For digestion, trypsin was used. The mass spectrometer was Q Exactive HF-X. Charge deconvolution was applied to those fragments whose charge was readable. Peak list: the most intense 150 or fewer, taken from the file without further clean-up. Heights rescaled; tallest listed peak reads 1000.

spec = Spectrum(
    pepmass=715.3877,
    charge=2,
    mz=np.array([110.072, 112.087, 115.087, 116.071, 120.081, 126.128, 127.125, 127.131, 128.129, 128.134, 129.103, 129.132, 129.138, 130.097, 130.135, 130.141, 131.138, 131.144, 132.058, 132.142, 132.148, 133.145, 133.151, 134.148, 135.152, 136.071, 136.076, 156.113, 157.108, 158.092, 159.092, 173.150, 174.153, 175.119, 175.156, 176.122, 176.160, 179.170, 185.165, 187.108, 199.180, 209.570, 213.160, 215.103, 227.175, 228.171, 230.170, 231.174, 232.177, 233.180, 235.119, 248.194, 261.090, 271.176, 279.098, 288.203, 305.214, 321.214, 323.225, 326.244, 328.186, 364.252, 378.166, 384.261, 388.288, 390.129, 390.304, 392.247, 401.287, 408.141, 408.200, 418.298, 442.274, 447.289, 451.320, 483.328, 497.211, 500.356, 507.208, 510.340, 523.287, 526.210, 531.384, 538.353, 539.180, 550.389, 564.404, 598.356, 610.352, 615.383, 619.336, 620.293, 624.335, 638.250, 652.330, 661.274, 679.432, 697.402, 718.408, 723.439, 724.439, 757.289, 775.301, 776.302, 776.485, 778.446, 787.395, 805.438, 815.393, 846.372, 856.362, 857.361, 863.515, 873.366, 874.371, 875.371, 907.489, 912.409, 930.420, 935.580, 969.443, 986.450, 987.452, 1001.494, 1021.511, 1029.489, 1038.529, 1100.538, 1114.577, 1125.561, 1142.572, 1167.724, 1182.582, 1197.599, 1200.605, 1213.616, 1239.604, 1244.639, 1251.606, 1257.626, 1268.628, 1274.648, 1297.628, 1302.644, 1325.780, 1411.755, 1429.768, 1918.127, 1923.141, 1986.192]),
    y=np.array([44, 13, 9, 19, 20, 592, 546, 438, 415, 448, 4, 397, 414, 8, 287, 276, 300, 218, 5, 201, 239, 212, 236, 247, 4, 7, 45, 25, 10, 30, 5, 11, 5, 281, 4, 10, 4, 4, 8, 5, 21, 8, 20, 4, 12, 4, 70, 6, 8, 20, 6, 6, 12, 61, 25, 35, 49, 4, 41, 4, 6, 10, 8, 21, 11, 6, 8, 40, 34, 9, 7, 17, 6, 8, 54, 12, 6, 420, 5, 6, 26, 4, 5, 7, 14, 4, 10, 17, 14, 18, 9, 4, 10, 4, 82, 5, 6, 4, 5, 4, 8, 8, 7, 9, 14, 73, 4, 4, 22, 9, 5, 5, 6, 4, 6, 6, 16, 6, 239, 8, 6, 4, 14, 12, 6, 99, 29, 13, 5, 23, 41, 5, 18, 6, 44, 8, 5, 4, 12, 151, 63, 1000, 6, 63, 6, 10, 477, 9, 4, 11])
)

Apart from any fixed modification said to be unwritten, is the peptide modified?
Yes, specifically a TMTpro tag on the N-terminus.

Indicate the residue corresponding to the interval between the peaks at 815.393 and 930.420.
A residue mass of 115.027, that of aspartate (D), matches the observed gap of 115.027.

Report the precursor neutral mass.
It is 1428.761 Da, since (m/z − 1.00728) × 2 gives that value.

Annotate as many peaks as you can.
175.119  y1 +R
288.203  y2 +I
401.287  y3 +L
500.356  y4 +V
615.383  y5 +D
778.446  y6 +Y
907.489  y7 +E
1038.529  y8 +M
392.247  b1 +[TMTpro]-S
523.287  b2 +M
652.330  b3 +E
815.393  b4 +Y
930.420  b5 +D
1029.489  b6 +V
1142.572  b7 +L
157.108  y1-18
158.092  y1-17
271.176  y2-17
384.261  y3-17
483.328  y4-17
598.356  y5-17
1021.511  y8-17
912.409  b5-18
364.252  a1
624.335  a3
787.395  a4
1001.494  a6
1114.577  a7
1429.768  precursor
185.165  VL-28 internal
187.108  DV-28 internal
199.180  LI-28 internal
213.160  VL internal
215.103  DV internal
227.175  LI internal
261.090  ME internal
279.098  YD internal
326.244  VLI internal
328.186  DVL internal
378.166  YDV internal
390.129  EYD-18 internal
408.141  EYD internal
507.208  EYDV internal
539.180  MEYD internal
112.087  imm. R-17
136.076  imm. Y
305.214  cleaved tag
126.128  tag reporter
127.125  tag reporter
127.131  tag reporter
128.129  tag reporter
128.134  tag reporter
129.132  tag reporter
129.138  tag reporter
130.135  tag reporter
130.141  tag reporter
131.138  tag reporter
131.144  tag reporter
132.142  tag reporter
132.148  tag reporter
133.145  tag reporter
133.151  tag reporter
134.148  tag reporter
135.152  tag reporter
176.122  y1 13C

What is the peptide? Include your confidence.
#1 [TMTpro]-SMEYDVLIR: near certain, 99%

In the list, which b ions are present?
b1, b2, b3, b4, b5, b6 and b7.